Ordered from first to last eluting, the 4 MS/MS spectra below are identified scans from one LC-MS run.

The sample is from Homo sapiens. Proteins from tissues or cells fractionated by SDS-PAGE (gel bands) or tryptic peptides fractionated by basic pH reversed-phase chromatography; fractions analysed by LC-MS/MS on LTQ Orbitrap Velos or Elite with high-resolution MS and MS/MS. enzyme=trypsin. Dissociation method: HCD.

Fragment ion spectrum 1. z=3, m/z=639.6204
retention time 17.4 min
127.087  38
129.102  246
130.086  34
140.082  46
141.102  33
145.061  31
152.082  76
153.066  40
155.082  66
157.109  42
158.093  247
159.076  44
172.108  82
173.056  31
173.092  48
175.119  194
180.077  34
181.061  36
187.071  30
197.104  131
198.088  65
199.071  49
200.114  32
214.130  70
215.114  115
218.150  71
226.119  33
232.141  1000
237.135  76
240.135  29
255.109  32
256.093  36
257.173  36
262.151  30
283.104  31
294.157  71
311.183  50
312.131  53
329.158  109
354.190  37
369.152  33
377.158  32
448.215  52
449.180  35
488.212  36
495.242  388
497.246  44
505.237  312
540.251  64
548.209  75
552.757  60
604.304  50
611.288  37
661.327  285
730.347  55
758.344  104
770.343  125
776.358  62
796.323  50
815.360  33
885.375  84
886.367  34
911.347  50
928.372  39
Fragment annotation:
175.119,y1
232.141,y2
448.215,y4
505.237,y5
604.304,y6
661.327,y7
776.358,y8
495.242,y10 2+
552.757,y11 2+
198.088,b2
354.190,b3
540.251,b5
928.372,b9
157.109,y1-H2O
158.093,y1-NH3
214.130,y2-H2O
215.114,y2-NH3
488.212,y5-NH3
758.344,y8-H2O
180.077,b2-H2O
197.104,b4-H2O 2+
796.323,b8-NH3
911.347,b9-NH3
145.061,internal GS
159.076,internal TG
173.056,internal GD
187.071,internal GE
311.183,internal PRG
329.158,internal DGR
Candidate: (+43.01)-GPRGETGDDGRDGVGSEGR - 99%
Matched intensity: 66%

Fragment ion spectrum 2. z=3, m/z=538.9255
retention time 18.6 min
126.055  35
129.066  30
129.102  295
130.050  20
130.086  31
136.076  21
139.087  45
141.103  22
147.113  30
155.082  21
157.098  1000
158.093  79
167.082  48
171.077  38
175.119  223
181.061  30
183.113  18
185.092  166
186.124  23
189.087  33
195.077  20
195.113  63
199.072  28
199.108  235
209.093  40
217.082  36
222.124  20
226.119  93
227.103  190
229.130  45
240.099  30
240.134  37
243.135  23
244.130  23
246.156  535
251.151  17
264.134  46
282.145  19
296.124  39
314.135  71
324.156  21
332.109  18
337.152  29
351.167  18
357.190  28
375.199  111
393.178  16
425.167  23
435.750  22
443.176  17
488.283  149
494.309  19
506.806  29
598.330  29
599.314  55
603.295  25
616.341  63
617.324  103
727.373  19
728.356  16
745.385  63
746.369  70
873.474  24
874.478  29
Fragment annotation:
175.119,y1
246.156,y2
375.199,y3
488.283,y4
616.341,y5
745.385,y6
873.474,y7
185.092,b2
282.145,b3
158.093,y1-NH3
229.130,y2-NH3
357.190,y3-H2O
598.330,y5-H2O
599.314,y5-NH3
727.373,y6-H2O
728.356,y6-NH3
167.082,b2-H2O
264.134,b3-H2O
393.178,b4-H2O
157.098,a2
189.087,internal ES-CO
195.113,internal PP
199.072,internal ES-H2O
199.108,internal PE-CO
209.093,internal PE-H2O
217.082,internal ES
227.103,internal PE
243.135,internal LE
244.130,internal N(+0.98)K
296.124,internal PES-H2O
314.135,internal PES
324.156,internal PPE
332.109,internal SEN(+0.98)
443.176,internal PESE
Candidate: SPPESEN(+0.98)KEQLEAR - 98%
Matched intensity: 74%

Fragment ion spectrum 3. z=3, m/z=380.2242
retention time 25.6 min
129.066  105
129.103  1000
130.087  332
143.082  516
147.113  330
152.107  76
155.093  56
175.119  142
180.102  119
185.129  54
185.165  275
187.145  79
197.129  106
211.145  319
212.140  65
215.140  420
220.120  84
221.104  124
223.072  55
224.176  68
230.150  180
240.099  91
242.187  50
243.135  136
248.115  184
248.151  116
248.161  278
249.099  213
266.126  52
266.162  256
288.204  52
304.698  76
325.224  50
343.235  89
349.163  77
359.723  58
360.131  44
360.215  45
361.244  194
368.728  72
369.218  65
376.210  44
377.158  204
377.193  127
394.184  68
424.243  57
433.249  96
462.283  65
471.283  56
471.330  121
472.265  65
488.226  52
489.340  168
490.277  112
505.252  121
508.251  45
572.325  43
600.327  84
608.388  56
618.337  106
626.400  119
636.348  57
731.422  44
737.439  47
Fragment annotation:
147.113,y1
248.161,y2
361.244,y3
489.340,y4
626.400,y5
143.082,b1
129.103,y1-H2O
130.087,y1-NH3
230.150,y2-H2O
343.235,y3-H2O
471.330,y4-H2O
608.388,y5-H2O
304.698,y5-H2O 2+
737.439,y6-NH3
368.728,y6-H2O 2+
369.218,y6-NH3 2+
433.249,y7-H2O 2+
508.251,internal LEQH
Candidate: (+43.01)-VLEQHKLTK - 99%
Matched intensity: 44%

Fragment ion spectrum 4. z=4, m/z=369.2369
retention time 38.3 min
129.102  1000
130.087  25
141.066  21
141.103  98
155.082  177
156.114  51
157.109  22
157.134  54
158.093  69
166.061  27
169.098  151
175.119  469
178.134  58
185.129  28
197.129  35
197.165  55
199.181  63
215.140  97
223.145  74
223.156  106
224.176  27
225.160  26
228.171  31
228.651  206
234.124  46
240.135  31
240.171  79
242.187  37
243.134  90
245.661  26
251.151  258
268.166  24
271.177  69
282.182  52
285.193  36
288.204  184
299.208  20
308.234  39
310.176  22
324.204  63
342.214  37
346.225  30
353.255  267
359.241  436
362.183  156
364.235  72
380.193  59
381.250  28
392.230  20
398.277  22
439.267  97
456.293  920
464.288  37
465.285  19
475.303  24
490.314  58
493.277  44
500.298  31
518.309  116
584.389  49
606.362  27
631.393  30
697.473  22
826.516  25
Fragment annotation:
175.119,y1
288.204,y2
359.241,y3
456.293,y4
228.651,y4 2+
584.389,y5
697.473,y6
826.516,y7
285.193,b2
398.277,b3
157.109,y1-H2O
158.093,y1-NH3
271.177,y2-NH3
342.214,y3-NH3
439.267,y4-NH3
268.166,b2-NH3
381.250,b3-NH3
518.309,b4-NH3
631.393,b5-NH3
141.103,internal PA-CO
157.134,internal AI-CO
169.098,internal PA
185.129,internal AI
215.140,internal LE-CO
223.156,internal IH-CO
242.187,internal IK
243.134,internal LE
251.151,internal IH
282.182,internal PAI
362.183,internal HLE-H2O
364.235,internal LIH
380.193,internal HLE
493.277,internal IHLE
Candidate: (+43.01)-KLIHLEIKPAIR - 99%
Matched intensity: 62%